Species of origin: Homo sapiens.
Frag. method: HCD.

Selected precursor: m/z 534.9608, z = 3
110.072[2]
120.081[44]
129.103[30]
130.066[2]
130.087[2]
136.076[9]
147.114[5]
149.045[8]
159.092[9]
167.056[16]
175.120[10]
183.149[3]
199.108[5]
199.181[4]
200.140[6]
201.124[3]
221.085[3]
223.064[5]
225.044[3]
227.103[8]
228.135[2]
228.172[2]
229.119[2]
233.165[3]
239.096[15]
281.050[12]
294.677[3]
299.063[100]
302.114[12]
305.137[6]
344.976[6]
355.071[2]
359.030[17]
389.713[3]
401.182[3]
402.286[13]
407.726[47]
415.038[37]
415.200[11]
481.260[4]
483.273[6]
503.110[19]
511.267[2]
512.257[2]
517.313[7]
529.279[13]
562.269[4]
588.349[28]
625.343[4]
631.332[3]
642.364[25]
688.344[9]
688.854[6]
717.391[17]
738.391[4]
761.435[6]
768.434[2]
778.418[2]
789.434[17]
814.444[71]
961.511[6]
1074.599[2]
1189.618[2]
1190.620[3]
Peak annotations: 175.120: y1 +R, 402.286: y3 +KV, 517.313: y4 +D, 588.349: y5 +A, 294.677: y5 2+, 717.391: y6 +E, 814.444: y7 +P, 407.726: y7 2+, 961.511: y8 +F, 481.260: y8 2+, 1074.599: y9 +L, 1189.618: y10 +D, 228.172: b2 +KV, 529.279: b4 +WD, 642.364: b5 +L, 789.434: b6 +F, 511.267: b4-H2O, 512.257: b4-NH3, 625.343: b5-NH3, 761.435: a6, 199.108: internal PE-CO, 201.124: internal DL-CO, 227.103: internal PE, 229.119: internal DL, 302.114: internal WD, 401.182: internal VWD, 415.200: internal WDL, 562.269: internal WDLF, 120.081: F immonium, 159.092: W immonium, 1190.620: y10 isotope
Top candidate: KVWDLFPEADKVR
Match confidence: 99%
Theoretical neutral mass: 1601.8566 Da
Explained intensity: 53%
Bond coverage: 10 of 12